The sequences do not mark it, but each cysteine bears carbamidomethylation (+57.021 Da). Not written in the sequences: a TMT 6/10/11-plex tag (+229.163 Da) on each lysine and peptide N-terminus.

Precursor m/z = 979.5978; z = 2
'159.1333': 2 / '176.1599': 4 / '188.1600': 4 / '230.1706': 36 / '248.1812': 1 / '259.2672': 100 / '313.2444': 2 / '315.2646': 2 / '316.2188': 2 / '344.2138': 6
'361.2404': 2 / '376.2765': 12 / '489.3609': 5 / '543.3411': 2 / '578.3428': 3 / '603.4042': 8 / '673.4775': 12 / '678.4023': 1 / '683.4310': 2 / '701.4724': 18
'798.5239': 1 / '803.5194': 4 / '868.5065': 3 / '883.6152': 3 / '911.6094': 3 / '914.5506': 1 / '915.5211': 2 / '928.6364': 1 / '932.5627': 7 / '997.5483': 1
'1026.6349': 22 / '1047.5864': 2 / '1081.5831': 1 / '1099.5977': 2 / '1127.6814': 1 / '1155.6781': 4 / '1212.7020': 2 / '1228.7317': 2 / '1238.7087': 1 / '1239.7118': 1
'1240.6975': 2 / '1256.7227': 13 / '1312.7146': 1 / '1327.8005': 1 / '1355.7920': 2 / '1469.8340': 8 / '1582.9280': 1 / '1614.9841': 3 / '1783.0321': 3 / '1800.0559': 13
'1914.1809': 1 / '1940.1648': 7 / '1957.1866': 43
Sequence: NKPLDETVNLK
Certainty: secure
Mods: only the fixed ones; Calculated monoisotopic mass: 1957.1817 Da; Mass error: -0.3 ppm; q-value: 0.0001; Measured neutral mass: 1957.181 Da; Stretches of unproven order: none
Peak annotations: 230.1706 tag ion, 316.2188 a1, 344.2138 b1, 376.2765 y1, 489.3609 y2, 578.3428 b6 2+, 603.4042 y3, 673.4775 a2, 678.4023 b8 2+, 683.4310 internal KPLD, 701.4724 b2, 798.5239 b3, 803.5194 y5, 883.6152 a4, 911.6094 b4, 914.5506 y6-H2O, 932.5627 y6, 1026.6349 b5, 1047.5864 y7, 1127.6814 a6, 1155.6781 b6, 1228.7317 a7, 1238.7087 b7-H2O, 1239.7118 b7-H2O iso1, 1240.6975 y9-NH3, 1256.7227 b7, 1327.8005 a8, 1355.7920 b8, 1469.8340 b9, 1582.9280 b10, 1614.9841 y10

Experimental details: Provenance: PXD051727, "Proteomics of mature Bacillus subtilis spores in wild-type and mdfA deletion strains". Material from Bacillus subtilis PY79 was analysed. Sample details: strain: PY79; material: mature spores; extract: high pH reversed-phase peptide fraction; fraction: 5. Proteins were cut into peptides with trypsin. What were the spectra measured on? Orbitrap Fusion.